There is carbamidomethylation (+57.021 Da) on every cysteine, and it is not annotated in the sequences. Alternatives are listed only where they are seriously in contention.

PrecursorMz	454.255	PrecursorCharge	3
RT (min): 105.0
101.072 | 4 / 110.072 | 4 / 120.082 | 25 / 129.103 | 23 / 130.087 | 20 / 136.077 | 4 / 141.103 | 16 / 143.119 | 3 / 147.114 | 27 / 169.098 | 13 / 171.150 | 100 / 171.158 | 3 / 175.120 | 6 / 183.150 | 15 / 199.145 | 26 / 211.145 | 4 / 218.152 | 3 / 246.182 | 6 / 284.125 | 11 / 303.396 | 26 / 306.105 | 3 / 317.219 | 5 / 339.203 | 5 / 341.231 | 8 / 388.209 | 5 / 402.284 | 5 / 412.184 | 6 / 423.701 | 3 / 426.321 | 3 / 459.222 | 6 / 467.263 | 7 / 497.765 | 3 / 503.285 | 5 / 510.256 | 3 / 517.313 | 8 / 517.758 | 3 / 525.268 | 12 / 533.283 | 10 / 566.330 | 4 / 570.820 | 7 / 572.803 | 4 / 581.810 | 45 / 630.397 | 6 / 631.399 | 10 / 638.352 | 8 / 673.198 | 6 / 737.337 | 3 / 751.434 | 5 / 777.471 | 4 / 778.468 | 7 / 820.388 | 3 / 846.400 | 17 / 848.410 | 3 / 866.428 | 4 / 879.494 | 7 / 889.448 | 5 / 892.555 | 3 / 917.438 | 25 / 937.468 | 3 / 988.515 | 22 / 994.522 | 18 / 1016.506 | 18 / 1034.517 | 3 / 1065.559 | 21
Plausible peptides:
1. VVPADQLLGEAVK, carrying a sodium ion in place of a proton (+21.982 Da) at an undetermined site (confidence 90%)
Organism: Drosophila melanogaster
Precursor neutral mass: 1359.743 Da
Assignments:
- 171.150: a2
- 581.810: y11^2
- 147.114: y1
- 199.145: b2
- 129.103: y1-H2O
- 1065.559: y10
- 130.087: y1-NH3
- 994.522: y9
- 141.103: internal-PA-CO
- 169.098: internal-PA
- 525.268: y5
- 284.125: internal-PAD
- 533.283: y10^2
- 638.352: y6
- 879.494: y8
- 412.184: internal-PADQ
- 246.182: y2
- 388.209: y11^3
- 751.434: y7
- 317.219: y3
- 572.803: y11-H2O^2
- 101.072: imm Q
- 497.765: y9^2

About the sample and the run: Taxon: Drosophila melanogaster. Digestion of the proteins employed trypsin. MS2 fragmentation method: HCD.